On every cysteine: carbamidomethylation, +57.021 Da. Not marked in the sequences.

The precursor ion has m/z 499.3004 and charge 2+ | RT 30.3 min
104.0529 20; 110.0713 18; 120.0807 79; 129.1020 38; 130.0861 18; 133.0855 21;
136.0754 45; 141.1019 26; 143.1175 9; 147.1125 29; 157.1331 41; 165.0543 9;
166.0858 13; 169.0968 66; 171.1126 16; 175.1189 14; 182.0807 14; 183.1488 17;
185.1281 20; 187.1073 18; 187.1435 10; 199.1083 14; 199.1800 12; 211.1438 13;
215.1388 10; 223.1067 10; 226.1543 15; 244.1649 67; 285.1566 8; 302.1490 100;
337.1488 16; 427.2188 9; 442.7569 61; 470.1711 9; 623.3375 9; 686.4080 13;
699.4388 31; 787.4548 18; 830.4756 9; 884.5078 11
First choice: IPTIDTIPK (99%)
Modifications: none
Formula: C46H80N10O14
Monoisotopic mass: 996.5855 Da
Share of listed intensity explained: 33%
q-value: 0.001
Order taken from the database: I4-I7
Annotation:
147.1125  y1
244.1649  y2
686.4080  y6
787.4548  y7
884.5078  y8
442.7569  y8 2+
211.1438  b2
129.1020  y1-H2O
130.0861  y1-NH3
226.1543  y2-H2O
623.3375  b6-H2O
183.1488  a2
427.2188  int. PTID

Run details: The analysed material came from Arabidopsis thaliana. Sample details: material: anthers; time: flower stage 12-15; genotype: QQS overexpression (35S:QQS-Flag); extract: anti-FLAG immunoprecipitation. The proteins had been digested by trypsin. Instrument: LTQ; fragmentation: HCD.